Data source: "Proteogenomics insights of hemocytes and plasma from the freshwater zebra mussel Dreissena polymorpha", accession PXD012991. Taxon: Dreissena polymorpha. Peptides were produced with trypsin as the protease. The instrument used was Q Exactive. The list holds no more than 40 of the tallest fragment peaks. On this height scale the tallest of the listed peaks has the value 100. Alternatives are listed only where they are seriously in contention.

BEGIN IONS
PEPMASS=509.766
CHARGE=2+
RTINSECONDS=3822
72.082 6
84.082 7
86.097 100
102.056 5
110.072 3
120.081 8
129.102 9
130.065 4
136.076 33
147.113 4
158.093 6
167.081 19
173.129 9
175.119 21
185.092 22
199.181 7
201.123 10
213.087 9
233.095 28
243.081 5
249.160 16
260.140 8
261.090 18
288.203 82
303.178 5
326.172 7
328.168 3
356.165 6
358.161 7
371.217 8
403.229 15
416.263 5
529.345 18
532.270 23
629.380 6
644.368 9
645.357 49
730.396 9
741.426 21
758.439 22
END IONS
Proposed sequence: EMILEDLR (confidence 99%)
Mods: none
Molecular formula: C43H75N11O15S
Intensity explained: 59%
Order taken from the database: E1-M2
Peak assignments: imm L/I (86.097), a1 (102.056), y1-NH3 (158.093), y1 (175.119), a2 (233.095), b2-H2O (243.081), b2 (261.090), y2 (288.203), b3-H2O (356.165), internal-LED (358.161), y3 (403.229), y4 (532.270), y5 (645.357), y6 (758.439)